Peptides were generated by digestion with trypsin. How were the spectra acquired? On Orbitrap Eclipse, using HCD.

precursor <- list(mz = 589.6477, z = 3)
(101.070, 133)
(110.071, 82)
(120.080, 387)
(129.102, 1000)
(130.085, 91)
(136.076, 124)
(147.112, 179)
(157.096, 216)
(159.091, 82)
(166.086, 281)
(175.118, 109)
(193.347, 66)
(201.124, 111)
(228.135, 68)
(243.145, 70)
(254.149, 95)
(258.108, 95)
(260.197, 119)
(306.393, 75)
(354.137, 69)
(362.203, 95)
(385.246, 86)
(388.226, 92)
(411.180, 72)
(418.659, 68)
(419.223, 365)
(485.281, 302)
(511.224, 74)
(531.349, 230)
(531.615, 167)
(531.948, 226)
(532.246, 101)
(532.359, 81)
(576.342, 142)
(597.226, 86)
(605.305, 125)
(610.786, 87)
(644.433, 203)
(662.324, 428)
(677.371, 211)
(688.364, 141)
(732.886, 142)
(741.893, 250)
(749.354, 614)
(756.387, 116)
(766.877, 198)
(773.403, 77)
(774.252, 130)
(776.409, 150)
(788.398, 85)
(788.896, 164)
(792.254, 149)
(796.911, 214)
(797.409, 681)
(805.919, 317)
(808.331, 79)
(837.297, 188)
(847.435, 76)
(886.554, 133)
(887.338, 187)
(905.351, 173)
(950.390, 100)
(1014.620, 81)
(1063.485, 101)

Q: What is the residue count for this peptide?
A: Number of residues: 16.

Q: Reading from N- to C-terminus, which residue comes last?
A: Lysine, symbol K.

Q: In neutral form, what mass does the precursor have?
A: In daltons, 1765.921, from (m/z − 1.00728) × 3.

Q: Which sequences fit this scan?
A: GVQEDSHQEIISALIK, probability 0.99

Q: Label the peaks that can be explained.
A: 101.07 (imm Q), 110.07 (imm H), 129.10 (a2), 130.09 (y1-NH3), 147.11 (y1), 157.10 (b2), 201.12 (int. IS), 228.14 (int. VQ), 258.11 (int. QE), 260.20 (y2), 385.25 (int. IISA), 511.22 (b5-H2O), 531.35 (y5), 576.34 (y10(2+)), 644.43 (y6), 662.32 (b12(2+)), 677.37 (y12(2+)), 732.89 (y13-H2O(2+)), 741.89 (y13(2+)), 796.91 (y14-H2O(2+)), 797.41 (y14-NH3(2+)), 805.92 (y14(2+)), 886.55 (y8), 1014.62 (y9)

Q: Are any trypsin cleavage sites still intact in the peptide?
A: No.

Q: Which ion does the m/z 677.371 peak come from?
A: The peak at m/z 677.371 is assigned to y12(2+), which represents the last 12 residues (DSHQEIISALIK), charge 2+.